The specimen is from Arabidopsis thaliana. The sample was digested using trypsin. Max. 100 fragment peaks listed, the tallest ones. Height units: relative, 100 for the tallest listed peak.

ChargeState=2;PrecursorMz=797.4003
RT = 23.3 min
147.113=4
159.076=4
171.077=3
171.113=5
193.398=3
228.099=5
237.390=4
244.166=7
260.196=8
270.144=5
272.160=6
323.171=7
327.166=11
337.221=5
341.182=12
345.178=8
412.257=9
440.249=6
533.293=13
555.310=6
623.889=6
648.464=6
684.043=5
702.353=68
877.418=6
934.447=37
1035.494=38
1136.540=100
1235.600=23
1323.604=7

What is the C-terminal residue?
That is lysine (K).

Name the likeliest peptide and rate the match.
IGTSVTTGTQDSGELK (very strong)

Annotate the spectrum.
y1	147.113
GT internal	159.076
b2	171.113
a3	244.166
y2	260.196
b3	272.160
b4-H2O	341.182
GTSV internal	345.178
b5-H2O	440.249
y5	533.293
y8	877.418
y9	934.447
y10	1035.494
y11	1136.540
y12	1235.600

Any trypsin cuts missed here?
It has none.

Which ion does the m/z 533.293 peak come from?
That peak, m/z 533.293, is y5: the last 5 residues (SGELK), charge 1+.

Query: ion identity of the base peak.
Peak at m/z 1136.540, assigned y11: the last 11 residues (TTGTQDSGELK), charge 1+.